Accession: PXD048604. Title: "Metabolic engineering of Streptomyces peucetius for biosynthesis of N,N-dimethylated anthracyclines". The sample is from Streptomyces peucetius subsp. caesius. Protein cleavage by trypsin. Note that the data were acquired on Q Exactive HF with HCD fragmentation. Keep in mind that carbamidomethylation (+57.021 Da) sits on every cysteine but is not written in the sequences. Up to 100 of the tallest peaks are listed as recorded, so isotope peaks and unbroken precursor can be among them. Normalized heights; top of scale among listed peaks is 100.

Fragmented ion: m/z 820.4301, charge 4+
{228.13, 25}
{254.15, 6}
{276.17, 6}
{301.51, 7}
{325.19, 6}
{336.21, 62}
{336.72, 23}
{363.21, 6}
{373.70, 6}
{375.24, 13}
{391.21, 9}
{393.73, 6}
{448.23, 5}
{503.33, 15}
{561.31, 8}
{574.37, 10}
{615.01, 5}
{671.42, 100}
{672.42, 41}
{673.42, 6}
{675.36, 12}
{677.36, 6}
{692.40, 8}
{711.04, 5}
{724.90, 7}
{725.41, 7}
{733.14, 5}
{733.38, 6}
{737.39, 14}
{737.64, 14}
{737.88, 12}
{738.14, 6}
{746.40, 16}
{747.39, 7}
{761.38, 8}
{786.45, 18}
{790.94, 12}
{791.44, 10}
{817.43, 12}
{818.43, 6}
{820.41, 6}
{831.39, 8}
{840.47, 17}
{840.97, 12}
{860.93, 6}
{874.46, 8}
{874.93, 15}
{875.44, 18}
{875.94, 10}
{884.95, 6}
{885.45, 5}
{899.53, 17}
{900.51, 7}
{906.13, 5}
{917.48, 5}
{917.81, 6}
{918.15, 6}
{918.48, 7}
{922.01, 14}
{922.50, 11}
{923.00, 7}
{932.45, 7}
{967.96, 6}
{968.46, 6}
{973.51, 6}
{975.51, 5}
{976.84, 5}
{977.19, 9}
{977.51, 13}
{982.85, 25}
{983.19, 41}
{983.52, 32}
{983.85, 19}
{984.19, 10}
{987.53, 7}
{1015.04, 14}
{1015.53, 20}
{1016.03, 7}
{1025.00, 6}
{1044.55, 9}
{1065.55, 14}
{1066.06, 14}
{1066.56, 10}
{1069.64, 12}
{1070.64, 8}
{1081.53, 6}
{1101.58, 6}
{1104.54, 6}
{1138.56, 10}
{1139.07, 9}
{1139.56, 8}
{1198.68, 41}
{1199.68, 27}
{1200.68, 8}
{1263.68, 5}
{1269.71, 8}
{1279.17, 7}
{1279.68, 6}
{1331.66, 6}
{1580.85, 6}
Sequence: unidentified
Precursor neutral mass: 3277.691 Da